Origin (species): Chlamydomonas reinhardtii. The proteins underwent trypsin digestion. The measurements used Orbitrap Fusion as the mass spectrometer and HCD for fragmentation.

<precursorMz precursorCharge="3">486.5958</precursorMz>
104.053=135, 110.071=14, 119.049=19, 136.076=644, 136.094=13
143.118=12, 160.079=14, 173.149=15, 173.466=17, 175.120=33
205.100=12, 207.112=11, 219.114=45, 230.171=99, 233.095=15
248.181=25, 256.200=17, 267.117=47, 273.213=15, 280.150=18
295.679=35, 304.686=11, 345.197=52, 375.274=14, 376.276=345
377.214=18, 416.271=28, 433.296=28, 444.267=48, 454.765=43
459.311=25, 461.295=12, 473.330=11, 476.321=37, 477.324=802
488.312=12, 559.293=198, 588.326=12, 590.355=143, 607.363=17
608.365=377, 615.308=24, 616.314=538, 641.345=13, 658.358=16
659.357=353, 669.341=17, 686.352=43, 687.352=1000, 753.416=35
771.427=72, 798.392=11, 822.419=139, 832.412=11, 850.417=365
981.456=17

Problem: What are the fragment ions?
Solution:
| m/z | ion |
|---|---|
| 104.053 | imm. M |
| 136.076 | imm. Y |
| 205.100 | internal-MT-CO |
| 230.171 | tag ion |
| 233.095 | internal-MT |
| 295.679 | y3-H2O 2+ |
| 304.686 | y3 2+ |
| 345.197 | b1 |
| 376.276 | y1 |
| 377.214 | y4-H2O 2+ |
| 416.271 | a2 |
| 444.267 | b2 |
| 459.311 | y2-H2O |
| 477.324 | y2 |
| 559.293 | b3 |
| 590.355 | y3-H2O |
| 608.365 | y3 |
| 616.314 | b4 |
| 659.357 | a5 |
| 669.341 | b5-H2O |
| 687.352 | b5 |
| 753.416 | y4-H2O |
| 771.427 | y4 |
| 822.419 | a6 |
| 832.412 | b6-H2O |
| 850.417 | b6 |
| 981.456 | b7 |

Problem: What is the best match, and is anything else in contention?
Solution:
1. [TMT6plex]-DVDGAYMTK[TMT6plex] (very high, 99%)